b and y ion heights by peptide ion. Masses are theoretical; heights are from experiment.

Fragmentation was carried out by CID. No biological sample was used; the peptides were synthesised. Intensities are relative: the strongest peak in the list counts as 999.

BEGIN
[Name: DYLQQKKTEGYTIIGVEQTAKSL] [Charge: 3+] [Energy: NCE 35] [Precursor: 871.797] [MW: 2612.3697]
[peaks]
[260.160, 1] <y5^2>, [279.098, 99] <b2>, [324.190, 7] <y6^2>, [347.229, 85] <y3>, [392.182, 115] <b3>, [418.266, 52] <y4>, [438.245, 4] <y8^2>, [503.272, 22] <b8^2>
[519.314, 52] <y5>, [520.240, 78] <b4>, [523.298, 38] <y10^2>, [596.304, 29] <b10^2>, [630.364, 83] <y12^2>, [647.372, 106] <y6>, [648.299, 104] <b5>, [677.836, 85] <b11^2>
[728.359, 114] <b12^2>, [740.406, 63] <y14^2>, [776.394, 499] <b6>, [776.415, 499] <y7>, [784.901, 343] <b13^2>, [804.928, 15] <y15^2>, [841.443, 619] <b14^2>, [855.451, 61] <y16^2>
[875.483, 14] <y8>, [904.489, 57] <b7>, [919.488, 268] <b16^2>, [919.499, 268] <y17^2>, [932.505, 940] <y9>, [984.010, 264] <b17^2>, [1005.536, 61] <b8>, [1045.589, 554] <y10>
[1047.576, 232] <y19^2>, [1048.039, 232] <b18^2>, [1098.563, 194] <b19^2>, [1111.605, 54] <y20^2>, [1134.081, 999] <b20^2>, [1134.579, 999] <b9>, [1158.673, 150] <y11>, [1168.147, 55] <y21^2>
[1191.600, 52] <b10>, [1198.129, 658] <b21^2>, [1241.645, 58] <b22^2>, [1249.679, 4] <y22^2>, [1259.721, 91] <y12>, [1354.664, 47] <b11>, [1422.784, 11] <y13>, [1455.711, 19] <b12>
[1479.805, 31] <y14>, [1568.796, 21] <b13>, [1608.848, 2] <y15>, [1681.880, 10] <b14>, [1709.896, 1] <y16>, [1738.901, 2] <b15>, [1837.969, 1] <b16>, [1837.991, 1] <y17>
[1967.012, 4] <b17>
END

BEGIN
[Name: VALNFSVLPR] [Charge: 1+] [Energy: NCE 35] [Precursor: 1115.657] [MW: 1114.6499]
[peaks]
[385.256, 658] <y3>, [398.240, 123] <b4>, [484.324, 868] <y4>, [545.308, 438] <b5>, [571.356, 506] <y5>, [632.340, 496] <b6>, [718.425, 999] <y6>, [731.409, 801] <b7>
[832.468, 486] <y7>, [844.493, 809] <b8>, [941.545, 57] <b9>, [945.552, 563] <y8>, [1016.589, 160] <y9>
END

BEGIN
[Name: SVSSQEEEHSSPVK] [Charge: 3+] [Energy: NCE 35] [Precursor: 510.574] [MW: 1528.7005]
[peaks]
[147.113, 1] <y1>, [187.108, 46] <b2>, [246.181, 1] <y2>, [274.140, 6] <b3>, [327.682, 1] <y6^2>, [343.234, 3] <y3>, [392.203, 3] <y7^2>, [430.266, 1] <y4>
[456.725, 4] <y8^2>, [489.230, 3] <b5>, [507.212, 1] <b9^2>, [517.298, 1] <y5>, [521.246, 7] <y9^2>, [585.275, 7] <y10^2>, [594.244, 1] <b11^2>, [628.791, 41] <y11^2>
[654.357, 13] <y6>, [672.307, 999] <y12^2>, [692.305, 2] <b13^2>, [721.842, 3] <y13^2>, [747.316, 1] <b7>, [783.400, 1] <y7>, [912.442, 1] <y8>, [1169.543, 1] <y10>
END

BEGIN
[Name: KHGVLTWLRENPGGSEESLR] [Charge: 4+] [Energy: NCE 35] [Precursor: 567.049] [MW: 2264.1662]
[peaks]
[175.119, 86] <y1>, [179.117, 3] <b5^3>, [188.121, 3] <y3^2>, [212.799, 11] <b6^3>, [252.642, 15] <y4^2>, [266.161, 25] <b2>, [268.171, 46] <b5^2>, [274.826, 7] <b7^3>
[288.203, 77] <y2>, [312.520, 14] <b8^3>, [317.164, 52] <y5^2>, [318.695, 42] <b6^2>, [323.183, 30] <b3>, [360.680, 110] <y6^2>, [364.554, 20] <b9^3>, [375.235, 317] <y3>
[389.190, 129] <y7^2>, [407.568, 17] <b10^3>, [411.735, 69] <b7^2>, [417.701, 25] <y8^2>, [422.251, 50] <b4>, [444.216, 31] <y12^3>, [466.228, 324] <y9^2>, [477.933, 81] <b12^3>
[496.941, 999] <b13^3>, [504.278, 846] <y4>, [515.948, 399] <b14^3>, [523.249, 57] <y10^2>, [535.335, 156] <b5>, [543.938, 144] <y14^3>, [544.958, 209] <b15^3>, [577.620, 85] <y15^3>
[587.973, 467] <b16^3>, [610.849, 49] <b10^2>, [615.315, 77] <y16^3>, [633.320, 402] <y5>, [636.383, 59] <b6>, [659.997, 146] <b18^3>, [665.821, 56] <y12^2>, [667.870, 679] <b11^2>
[697.692, 50] <b19^3>, [713.031, 481] <y19^3>, [716.396, 42] <b12^2>, [720.352, 163] <y6>, [722.363, 110] <y13^2>, [744.907, 599] <b13^2>, [773.418, 745] <b14^2>, [777.374, 542] <y7>
[815.403, 71] <y14^2>, [816.934, 402] <b15^2>, [822.462, 25] <b7>, [834.395, 52] <y8>, [865.926, 23] <y15^2>, [881.455, 171] <b16^2>, [922.469, 34] <y16^2>, [931.448, 14] <y9>
[935.546, 9] <b8>, [989.492, 16] <b18^2>, [1000.513, 5] <y18^2>, [1069.043, 1] <y19^2>, [1091.647, 1] <b9>, [1220.690, 1] <b10>, [1334.733, 1] <b11>, [1443.719, 1] <y13>
END

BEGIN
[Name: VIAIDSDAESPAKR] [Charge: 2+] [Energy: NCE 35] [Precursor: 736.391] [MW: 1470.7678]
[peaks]
[213.160, 61] <b2>, [284.197, 184] <b3>, [303.214, 8] <y2>, [374.251, 18] <y3>, [379.711, 8] <y7^2>, [397.281, 31] <b4>, [437.225, 12] <y8^2>, [471.304, 208] <y4>
[480.741, 99] <y9^2>, [512.308, 70] <b5>, [538.254, 117] <y10^2>, [558.336, 400] <y5>, [594.796, 361] <y11^2>, [599.340, 31] <b6>, [630.315, 999] <y12^2>, [649.335, 8] <b13^2>
[687.378, 372] <y6>, [714.367, 122] <b7>, [758.416, 398] <y7>, [785.404, 36] <b8>, [873.442, 155] <y8>, [914.447, 48] <b9>, [960.474, 464] <y9>, [1001.479, 51] <b10>
[1075.501, 652] <y10>, [1098.531, 6] <b11>, [1169.568, 9] <b12>, [1188.585, 140] <y11>, [1259.623, 276] <y12>, [1297.663, 24] <b13>, [1372.707, 2] <y13>
END

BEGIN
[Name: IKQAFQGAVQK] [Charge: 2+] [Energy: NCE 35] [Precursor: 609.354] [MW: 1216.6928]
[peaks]
[242.186, 186] <b2>, [251.653, 1] <y5^2>, [275.171, 48] <y2>, [315.682, 2] <y6^2>, [370.245, 187] <b3>, [374.240, 66] <y3>, [387.219, 4] <b7^2>, [389.216, 10] <y7^2>
[422.737, 4] <b8^2>, [441.282, 82] <b4>, [445.277, 44] <y4>, [472.272, 19] <b9^2>, [488.764, 45] <y9^2>, [502.298, 279] <y5>, [536.301, 18] <b10^2>, [552.812, 548] <y10^2>
[588.350, 110] <b5>, [630.357, 140] <y6>, [716.409, 119] <b6>, [773.430, 26] <b7>, [777.425, 377] <y7>, [844.468, 89] <b8>, [848.462, 603] <y8>, [943.536, 166] <b9>
[976.521, 999] <y9>, [1071.595, 153] <b10>, [1104.616, 4] <y10>
END

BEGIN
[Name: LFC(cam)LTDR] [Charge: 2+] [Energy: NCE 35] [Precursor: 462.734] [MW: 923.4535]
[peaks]
[175.119, 16] <y1>, [252.642, 1] <y4^2>, [261.160, 249] <b2>, [290.146, 31] <y2>, [332.658, 137] <y5^2>, [391.194, 137] <y3>, [406.192, 87] <y6^2>, [421.190, 182] <b3>
[504.278, 253] <y4>, [534.274, 36] <b4>, [635.322, 13] <b5>, [664.308, 999] <y5>, [750.349, 13] <b6>, [811.377, 51] <y6>
END

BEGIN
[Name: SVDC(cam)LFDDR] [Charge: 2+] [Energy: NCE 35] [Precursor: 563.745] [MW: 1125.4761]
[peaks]
[175.119, 29] <y1>, [187.108, 128] <b2>, [290.146, 117] <y2>, [302.135, 78] <b3>, [333.166, 11] <y5^2>, [405.173, 240] <y3>, [413.182, 14] <y6^2>, [462.165, 84] <b4>
[470.695, 267] <y7^2>, [520.229, 58] <y8^2>, [552.241, 567] <y4>, [575.249, 87] <b5>, [665.325, 224] <y5>, [722.318, 75] <b6>, [825.356, 210] <y6>, [837.345, 107] <b7>
[940.383, 999] <y7>, [952.372, 38] <b8>, [1039.451, 1] <y8>
END

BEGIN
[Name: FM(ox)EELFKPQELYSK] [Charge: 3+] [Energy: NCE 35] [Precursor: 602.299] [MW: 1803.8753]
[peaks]
[199.108, 2] <y3^2>, [234.145, 8] <y2>, [295.111, 82] <b2>, [320.171, 1] <y5^2>, [397.208, 15] <y3>, [424.154, 35] <b3>, [432.727, 95] <y7^2>, [471.225, 3] <b7^2>
[496.774, 43] <y8^2>, [510.292, 18] <y4>, [553.196, 57] <b4>, [570.308, 111] <y9^2>, [626.850, 132] <y10^2>, [639.335, 15] <y5>, [648.302, 14] <b10^2>, [666.280, 28] <b5>
[691.372, 162] <y11^2>, [704.844, 2] <b11^2>, [755.893, 999] <y12^2>, [767.393, 7] <y6>, [786.376, 4] <b12^2>, [813.349, 37] <b6>, [829.411, 138] <y13^2>, [829.892, 138] <b13^2>
[864.446, 124] <y7>, [941.444, 7] <b7>, [992.541, 13] <y8>, [1038.496, 1] <b8>, [1139.609, 4] <y9>, [1252.694, 1] <y10>, [1408.682, 1] <b11>, [1510.779, 1] <y12>
END

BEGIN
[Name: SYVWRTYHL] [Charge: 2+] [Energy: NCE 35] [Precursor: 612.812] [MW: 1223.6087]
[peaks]
[251.103, 179] <b2>, [267.140, 4] <y4^2>, [269.161, 141] <y2>, [345.190, 1] <y5^2>, [350.171, 49] <b3>, [397.203, 13] <b6^2>, [432.224, 36] <y3>, [438.230, 54] <y6^2>
[478.735, 28] <b7^2>, [487.764, 322] <y7^2>, [533.272, 567] <y4>, [536.250, 24] <b4>, [547.264, 999] <b8^2>, [569.296, 58] <y8^2>, [689.373, 90] <y5>, [692.352, 72] <b5>
[793.399, 60] <b6>, [875.452, 291] <y6>, [956.462, 377] <b7>, [974.521, 160] <y7>, [1093.521, 27] <b8>, [1137.584, 2] <y8>
END